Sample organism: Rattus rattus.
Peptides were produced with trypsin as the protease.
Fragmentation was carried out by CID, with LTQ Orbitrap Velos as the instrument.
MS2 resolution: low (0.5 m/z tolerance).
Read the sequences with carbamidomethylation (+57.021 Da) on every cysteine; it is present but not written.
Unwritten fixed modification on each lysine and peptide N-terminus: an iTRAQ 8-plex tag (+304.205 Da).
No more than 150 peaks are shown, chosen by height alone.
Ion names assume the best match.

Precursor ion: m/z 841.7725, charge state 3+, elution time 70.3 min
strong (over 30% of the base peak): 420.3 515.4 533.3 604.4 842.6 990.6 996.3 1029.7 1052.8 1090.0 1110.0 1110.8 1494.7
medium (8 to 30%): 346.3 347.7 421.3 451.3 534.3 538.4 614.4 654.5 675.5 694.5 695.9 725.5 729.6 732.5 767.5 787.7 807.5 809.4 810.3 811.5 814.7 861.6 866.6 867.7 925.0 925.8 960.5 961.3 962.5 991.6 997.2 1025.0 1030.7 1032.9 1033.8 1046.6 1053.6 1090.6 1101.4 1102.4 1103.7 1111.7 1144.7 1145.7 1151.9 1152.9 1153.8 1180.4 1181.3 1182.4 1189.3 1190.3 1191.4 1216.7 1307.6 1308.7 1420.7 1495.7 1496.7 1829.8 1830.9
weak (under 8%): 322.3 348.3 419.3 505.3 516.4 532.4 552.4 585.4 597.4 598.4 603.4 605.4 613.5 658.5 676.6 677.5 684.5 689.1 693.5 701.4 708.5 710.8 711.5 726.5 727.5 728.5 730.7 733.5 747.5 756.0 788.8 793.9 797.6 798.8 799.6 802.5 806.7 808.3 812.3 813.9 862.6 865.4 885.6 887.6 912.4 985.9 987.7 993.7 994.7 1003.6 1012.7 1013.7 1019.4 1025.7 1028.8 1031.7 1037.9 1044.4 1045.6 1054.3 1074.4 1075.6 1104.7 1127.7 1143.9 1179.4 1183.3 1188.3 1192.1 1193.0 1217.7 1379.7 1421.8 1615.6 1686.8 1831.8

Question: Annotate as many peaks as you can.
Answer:
451.3 → y1 +K
538.4 → y2 +S
694.5 → y3 +R
866.6 → y5 +GD
1029.7 → y6 +Y
1144.7 → y7 +D
1307.6 → y8 +Y
654.5 → y8(2+)
1420.7 → y9 +L
767.5 → y10(2+) +L
925.0 → y13(2+) +GEE
960.5 → y14(2+) +A
996.3 → y15(2+) +A
1052.8 → y16(2+) +I
420.3 → b1 +D
533.3 → b2 +I
604.4 → b3 +A
675.5 → b4 +A
732.5 → b5 +G
861.6 → b6 +E
990.6 → b7 +E
1103.7 → b8 +L
552.4 → b8(2+)
1216.7 → b9 +L
1379.7 → b10 +Y
1494.7 → b11 +D
1829.8 → b14 +YGD
993.7 → b15(2+) +R
677.5 → y3-NH3
515.4 → b2-H2O or y6(2+)
421.3 → b1 13C
534.3 → b2 13C
605.4 → b3 13C
733.5 → b5 13C
862.6 → b6 13C
867.7 → y5 13C
991.6 → b7 13C
1030.7 → y6 13C
1104.7 → b8 13C
1145.7 → y7 13C
1217.7 → b9 13C
1308.7 → y8 13C
1421.8 → y9 13C
1495.7 → b11 13C
1830.9 → b14 13C

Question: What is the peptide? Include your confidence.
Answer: DIAAGEELLYDYGDRSK (prob. 0.99)